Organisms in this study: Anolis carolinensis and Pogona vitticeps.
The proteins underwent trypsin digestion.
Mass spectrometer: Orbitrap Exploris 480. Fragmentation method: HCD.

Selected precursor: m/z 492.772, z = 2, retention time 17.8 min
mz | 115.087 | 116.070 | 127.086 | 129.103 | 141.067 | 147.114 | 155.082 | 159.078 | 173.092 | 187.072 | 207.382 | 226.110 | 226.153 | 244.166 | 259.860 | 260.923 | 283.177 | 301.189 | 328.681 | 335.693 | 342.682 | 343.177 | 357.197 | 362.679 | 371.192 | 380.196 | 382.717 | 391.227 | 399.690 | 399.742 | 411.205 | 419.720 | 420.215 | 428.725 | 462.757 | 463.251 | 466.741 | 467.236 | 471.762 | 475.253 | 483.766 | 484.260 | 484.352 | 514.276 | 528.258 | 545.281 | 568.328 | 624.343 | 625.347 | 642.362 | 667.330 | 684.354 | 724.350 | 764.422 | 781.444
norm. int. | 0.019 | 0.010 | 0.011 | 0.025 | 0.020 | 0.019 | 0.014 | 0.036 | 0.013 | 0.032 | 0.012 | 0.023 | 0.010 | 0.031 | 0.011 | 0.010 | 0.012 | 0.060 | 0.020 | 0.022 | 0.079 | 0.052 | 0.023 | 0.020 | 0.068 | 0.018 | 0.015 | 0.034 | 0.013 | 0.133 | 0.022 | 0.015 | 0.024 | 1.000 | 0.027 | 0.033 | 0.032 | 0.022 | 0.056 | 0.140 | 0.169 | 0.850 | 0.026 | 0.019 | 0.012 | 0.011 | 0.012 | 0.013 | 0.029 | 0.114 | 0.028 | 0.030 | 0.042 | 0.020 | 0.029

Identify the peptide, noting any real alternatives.
GERGQRGPK, probability 0.99

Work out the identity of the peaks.
  147.114 y1
  244.166 y2
  301.189 y3
  642.362 y6
  399.742 y7 2+
  187.072 b2
  343.177 b3
  528.258 b5
  684.354 b6
  342.682 b6 2+
  371.192 b7 2+
  419.720 b8 2+
  129.103 y1-H2O
  283.177 y3-H2O
  568.328 y5-NH3
  625.347 y6-NH3
  781.444 y7-NH3
  391.227 y7-NH3 2+
  667.330 b6-NH3
  724.350 b7-NH3
  362.679 b7-NH3 2+
  411.205 b8-NH3 2+
  159.078 a2
  483.766 p-H2O 2+
  484.260 p-NH3 2+
  127.086 int GP-CO
  155.082 int GP

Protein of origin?
Collagen type I alpha 2 chain (COL1A2, G1KNZ5, Anolis carolinensis), residues 729 to 737; number of other genes with the same peptide: 1.